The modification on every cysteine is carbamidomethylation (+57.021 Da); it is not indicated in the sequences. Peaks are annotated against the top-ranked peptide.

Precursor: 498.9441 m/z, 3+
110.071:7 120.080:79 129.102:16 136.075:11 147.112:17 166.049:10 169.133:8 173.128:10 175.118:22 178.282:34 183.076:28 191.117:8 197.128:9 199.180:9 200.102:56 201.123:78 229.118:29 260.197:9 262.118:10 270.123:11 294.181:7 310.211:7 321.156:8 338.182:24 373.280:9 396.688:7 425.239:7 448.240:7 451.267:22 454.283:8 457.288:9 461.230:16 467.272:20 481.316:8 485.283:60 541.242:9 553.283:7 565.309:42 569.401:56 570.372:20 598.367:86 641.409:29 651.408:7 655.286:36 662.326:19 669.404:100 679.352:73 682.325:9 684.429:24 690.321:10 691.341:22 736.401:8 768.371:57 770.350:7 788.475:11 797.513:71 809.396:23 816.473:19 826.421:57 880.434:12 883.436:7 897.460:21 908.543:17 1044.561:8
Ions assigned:
immonium F	120.080
immonium Y	136.075
int. SL-CO	173.128
y1	175.118
b4-NH3++	191.117
int. SL	201.123
int. FN	262.118
y2-NH3	321.156
y2	338.182
y3	451.267
a5	457.288
b5-H2O	467.272
b5	485.283
y4	565.309
a6	570.372
b6	598.367
a7	641.409
y5-NH3	662.326
b7	669.404
y5	679.352
a8	788.475
y6-NH3	809.396
b8	816.473
y6	826.421
y7-NH3	880.434
y7	897.460
b10	1044.561
Candidate peptides:
- RLGASLAFNNIYR (confidence 0.99)
PTMs: none
Molecular formula: C67H107N21O18
Cleavages seen: 8 of 12
Organism: Homo sapiens
Stretches of unproven order: R1-S5

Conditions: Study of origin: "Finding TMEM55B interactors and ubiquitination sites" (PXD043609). The sample originates from Homo sapiens. The study asks how the lysosomal protein TMEM55B coordinates cellular responses to oxidative stress. GFP-tagged TMEM55B (wild type or the PPXY-motif mutant P66A) was immunoprecipitated from U2OS cells treated with or without sodium arsenite, and the interactors and ubiquitination sites of TMEM55B were identified by mass spectrometry. The digest was prepared with trypsin. The peptide ions were fragmented by HCD; the mass spectrometer was Orbitrap Fusion Lumos.